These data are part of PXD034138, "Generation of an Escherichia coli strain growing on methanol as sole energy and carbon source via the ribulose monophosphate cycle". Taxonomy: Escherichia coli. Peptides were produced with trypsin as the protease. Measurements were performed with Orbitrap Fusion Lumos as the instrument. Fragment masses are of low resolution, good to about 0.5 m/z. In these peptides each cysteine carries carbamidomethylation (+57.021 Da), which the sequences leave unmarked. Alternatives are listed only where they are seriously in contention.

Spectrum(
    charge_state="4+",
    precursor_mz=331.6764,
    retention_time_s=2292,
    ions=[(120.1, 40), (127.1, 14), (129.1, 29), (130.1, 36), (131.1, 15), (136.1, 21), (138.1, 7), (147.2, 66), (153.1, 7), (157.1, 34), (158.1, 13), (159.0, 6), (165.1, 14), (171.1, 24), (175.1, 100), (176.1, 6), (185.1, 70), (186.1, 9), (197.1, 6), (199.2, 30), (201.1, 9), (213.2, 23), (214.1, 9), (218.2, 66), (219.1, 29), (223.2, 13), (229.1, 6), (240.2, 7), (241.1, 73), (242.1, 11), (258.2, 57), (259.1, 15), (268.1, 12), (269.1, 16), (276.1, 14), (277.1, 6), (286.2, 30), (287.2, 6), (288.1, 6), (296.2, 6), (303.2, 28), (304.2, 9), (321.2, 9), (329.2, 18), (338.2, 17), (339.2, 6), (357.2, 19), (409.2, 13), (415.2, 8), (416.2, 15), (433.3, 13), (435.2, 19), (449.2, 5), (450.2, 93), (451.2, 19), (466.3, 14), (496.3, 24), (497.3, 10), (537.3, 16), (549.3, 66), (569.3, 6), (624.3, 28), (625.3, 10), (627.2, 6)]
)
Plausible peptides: {"TRVPDMSAYRK": 0.99}
Mods: none | Chemical formula: C56H94N18O17S | Calculated monoisotopic mass: 1322.6765 Da | Error: -0.0 ppm | Explained intensity: 28% | Cleavages seen: 8 of 10 | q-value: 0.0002 | From protein: Leucine-responsive regulatory protein (lrp, P0ACJ2) | Measured neutral mass: 1322.676 Da | Order taken from the database: T1-R2, P4-D5
Fragment ions:
ion	m/z
y1-18	129.1
imm Y	136.1
y1	147.2
b2-18	240.2
b2-17	241.1
b2	258.2
y2	303.2
a3	329.2
b3	357.2
y3-17	449.2
y3	466.3
y4	537.3
b5	569.3
y5	624.3
y5 isotope	625.3